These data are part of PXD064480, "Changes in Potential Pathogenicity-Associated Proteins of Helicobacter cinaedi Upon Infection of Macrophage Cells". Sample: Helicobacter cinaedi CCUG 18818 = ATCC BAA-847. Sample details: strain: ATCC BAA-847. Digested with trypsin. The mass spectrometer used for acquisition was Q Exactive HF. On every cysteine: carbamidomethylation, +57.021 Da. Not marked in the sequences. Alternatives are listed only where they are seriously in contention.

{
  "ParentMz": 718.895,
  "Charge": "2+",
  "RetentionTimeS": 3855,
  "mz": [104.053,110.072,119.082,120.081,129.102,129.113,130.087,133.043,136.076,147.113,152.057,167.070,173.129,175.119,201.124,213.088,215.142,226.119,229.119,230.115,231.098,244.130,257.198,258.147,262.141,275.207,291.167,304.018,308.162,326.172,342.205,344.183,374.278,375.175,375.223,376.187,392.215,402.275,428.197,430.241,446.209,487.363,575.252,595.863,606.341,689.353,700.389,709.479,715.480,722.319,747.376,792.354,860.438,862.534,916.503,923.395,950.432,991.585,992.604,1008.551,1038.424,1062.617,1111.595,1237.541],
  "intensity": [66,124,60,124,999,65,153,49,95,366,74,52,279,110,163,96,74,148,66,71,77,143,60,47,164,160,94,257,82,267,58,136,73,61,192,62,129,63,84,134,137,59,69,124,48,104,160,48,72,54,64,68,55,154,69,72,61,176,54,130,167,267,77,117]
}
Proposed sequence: MN[Deamidated]KAEFVELVKK (confidence 0.99)
Modified residues: deamidation on N2
Elemental formula: C65H109N15O19S
Calculated mass: 1435.7745 Da
Matched intensity: 43%
Bonds covered: 9 of 11
Protein match: DNA-binding protein HU (hup, A0AAI8QHU3)
Protein's organism: Helicobacter cinaedi
Interpreted peaks:
ion	m/z
imm(M)	104.05
imm(F)	120.08
y1-H2O	129.10
y1-NH3	130.09
y1	147.11
y2-H2O	257.20
y2	275.21
VEL internal	342.21
y3	374.28
b3	375.18
EFV internal	376.19
b4-H2O	428.20
b4	446.21
y4	487.36
b5	575.25
y10++	595.86
y6	715.48
b6	722.32
y7	862.53
b8	950.43
y8	991.59
y9	1062.62